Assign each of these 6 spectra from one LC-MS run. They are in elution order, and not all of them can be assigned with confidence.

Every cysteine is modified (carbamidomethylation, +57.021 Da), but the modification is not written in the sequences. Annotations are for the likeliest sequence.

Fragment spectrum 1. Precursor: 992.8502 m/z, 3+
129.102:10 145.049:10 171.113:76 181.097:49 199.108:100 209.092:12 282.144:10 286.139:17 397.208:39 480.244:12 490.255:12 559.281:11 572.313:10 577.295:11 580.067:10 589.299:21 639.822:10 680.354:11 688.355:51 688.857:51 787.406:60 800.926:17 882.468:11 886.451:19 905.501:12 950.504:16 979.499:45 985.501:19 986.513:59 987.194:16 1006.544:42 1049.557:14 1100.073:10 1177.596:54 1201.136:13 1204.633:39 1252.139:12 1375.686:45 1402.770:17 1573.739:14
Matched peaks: 680.354: y6; 979.499: y9 +PTT; 490.255: y9²⁺; 1177.596: y11 +PT; 589.299: y11²⁺; 639.822: y12²⁺ +T; 1375.686: y13 +P; 688.355: y13²⁺; 787.406: y15²⁺ +PT; 886.451: y17²⁺ +PT; 985.501: y19²⁺ +PT; 905.501: b9; 1006.544: b10 +T; 1204.633: b12 +PT; 1402.770: b14 +PT; 800.926: b16²⁺ +PT; 129.102: y1-H2O; 986.513: parent-H2O³⁺; 171.113: internal TP-CO; 181.097: internal TP-H2O; 199.108: internal TP; 397.208: internal TPTP; 688.857: y13²⁺ isotope
Matches: {"KVTATTTTTTPTPTPTPTPTPTTTTTTEK with an M+1 precursor": 0.90}

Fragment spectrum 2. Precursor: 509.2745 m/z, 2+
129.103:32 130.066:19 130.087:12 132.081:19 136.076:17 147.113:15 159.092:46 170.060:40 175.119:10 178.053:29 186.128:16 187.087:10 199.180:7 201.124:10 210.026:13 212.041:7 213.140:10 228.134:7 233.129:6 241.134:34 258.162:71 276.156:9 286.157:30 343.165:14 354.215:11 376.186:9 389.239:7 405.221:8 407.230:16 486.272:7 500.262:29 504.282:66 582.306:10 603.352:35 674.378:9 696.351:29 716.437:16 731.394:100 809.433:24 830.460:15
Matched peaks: 147.113: y1 +K; 276.156: y2 +E; 389.239: y3 +L; 674.378: y6 +GLD; 731.394: y7 +G; 830.460: y8 +V; 286.157: b2 +WV; 129.103: y1-H2O; 130.087: y1-NH3; 258.162: a2; 500.262: parent-NH3²⁺; 228.134: internal GGL; 343.165: internal GGLD; 159.092: imm W
Matches: {"WVGGLDLEK with an M+1 precursor": 0.99}

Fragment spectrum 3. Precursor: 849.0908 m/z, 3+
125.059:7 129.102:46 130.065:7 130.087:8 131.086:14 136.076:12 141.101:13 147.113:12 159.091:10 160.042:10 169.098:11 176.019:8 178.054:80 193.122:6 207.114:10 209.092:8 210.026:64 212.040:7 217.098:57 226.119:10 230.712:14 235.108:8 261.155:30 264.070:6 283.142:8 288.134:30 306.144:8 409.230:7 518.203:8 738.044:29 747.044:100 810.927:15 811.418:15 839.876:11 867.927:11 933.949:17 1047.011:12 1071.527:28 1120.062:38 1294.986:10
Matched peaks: 147.113: y1 +K; 261.155: y2 +N; 1071.527: y19²⁺; 1120.062: y20²⁺ +P; 747.044: y20³⁺; 235.108: b2 +FS; 306.144: b3 +A; 129.102: y1-H2O; 130.087: y1-NH3; 217.098: b2-H2O; 288.134: b3-H2O; 207.114: a2
Matches: {"FSAPPSNAFNVRPVEPAEEMINK with an M+1 precursor": 0.60}

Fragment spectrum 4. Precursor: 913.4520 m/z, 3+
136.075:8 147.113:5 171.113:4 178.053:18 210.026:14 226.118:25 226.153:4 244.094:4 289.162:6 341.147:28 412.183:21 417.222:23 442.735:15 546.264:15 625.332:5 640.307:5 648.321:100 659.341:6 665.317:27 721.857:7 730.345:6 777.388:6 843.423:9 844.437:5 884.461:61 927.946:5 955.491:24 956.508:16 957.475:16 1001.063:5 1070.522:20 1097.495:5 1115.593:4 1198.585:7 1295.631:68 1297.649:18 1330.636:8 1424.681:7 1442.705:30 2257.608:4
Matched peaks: none
Matches: unknown

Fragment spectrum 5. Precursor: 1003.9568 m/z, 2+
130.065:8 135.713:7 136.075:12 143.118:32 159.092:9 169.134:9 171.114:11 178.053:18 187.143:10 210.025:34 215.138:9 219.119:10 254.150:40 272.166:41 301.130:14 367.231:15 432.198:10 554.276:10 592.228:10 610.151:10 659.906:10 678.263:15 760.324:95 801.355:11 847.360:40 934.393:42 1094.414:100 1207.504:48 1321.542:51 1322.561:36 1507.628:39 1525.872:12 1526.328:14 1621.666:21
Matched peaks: 432.198: y3 +CPR; 592.228: y4 +C; 760.324: y6 +PA; 847.360: y7 +S; 934.393: y8 +S; 1094.414: y9 +C; 1207.504: y10 +I; 1321.542: y11 +N; 1507.628: y12 +W; 1621.666: y13 +N; 171.114: b2 +GL; 272.166: b3 +T; 254.150: b3-H2O; 367.231: b4-H2O; 143.118: a2; 187.143: internal LT-CO; 215.138: internal LT; 301.130: internal NW; 159.092: imm W
Matches: {"GLTINWNICSSPACCPR with an M+1 precursor": 0.99}

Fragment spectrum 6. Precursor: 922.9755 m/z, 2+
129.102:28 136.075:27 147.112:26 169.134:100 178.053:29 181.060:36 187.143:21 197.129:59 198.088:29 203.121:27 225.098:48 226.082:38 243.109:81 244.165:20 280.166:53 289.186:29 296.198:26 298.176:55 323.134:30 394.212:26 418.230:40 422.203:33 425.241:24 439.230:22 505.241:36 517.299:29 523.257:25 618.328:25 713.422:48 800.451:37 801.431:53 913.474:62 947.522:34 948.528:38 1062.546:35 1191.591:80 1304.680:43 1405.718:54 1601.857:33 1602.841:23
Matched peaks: 147.112: y1 +K; 289.186: y3 +AA; 418.230: y4 +E; 517.299: y5 +V; 713.422: y7 +PV; 800.451: y8 +S; 947.522: y9 +F; 1062.546: y10 +D; 1191.591: y11 +E; 1304.680: y12 +I; 1405.718: y13 +T; 1601.857: y15 +PV; 801.431: y15²⁺; 243.109: b2 +QN; 439.230: b4 +PV; 129.102: y1-H2O; 225.098: b2-H2O; 226.082: b2-NH3; 323.134: b3-NH3; 422.203: b4-NH3; 523.257: b5-NH3; 913.474: parent-H2O²⁺; 169.134: internal PV-CO; 197.129: internal PV; 280.166: internal PVT-H2O; 296.198: internal PVV; 298.176: internal PVT; 425.241: internal PVVE; 948.528: y9 isotope
Matches: {"QNPVTIEDFSPVVEAAK with an M+1 precursor": 0.99}

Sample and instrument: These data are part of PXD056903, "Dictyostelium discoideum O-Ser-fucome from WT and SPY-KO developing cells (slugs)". The sample was taken from Dictyostelium discoideum. O-fucosylated proteins of Dictyostelium discoideum slugs were captured by immunoprecipitation with anti-O-Ser-fucose antibodies. Wild-type AX3 was compared with a spy knockout lacking the O-fucosyltransferase, using three biological replicates with three technical replicates each. The sample: strain: AX3; genotype: wild type; treatment: immunoprecipitation with anti-O-Ser-fucose antibody; extract: anti-FOS immunoprecipitate. Digested with trypsin. MS/MS on Q Exactive Plus, fragmentation by HCD.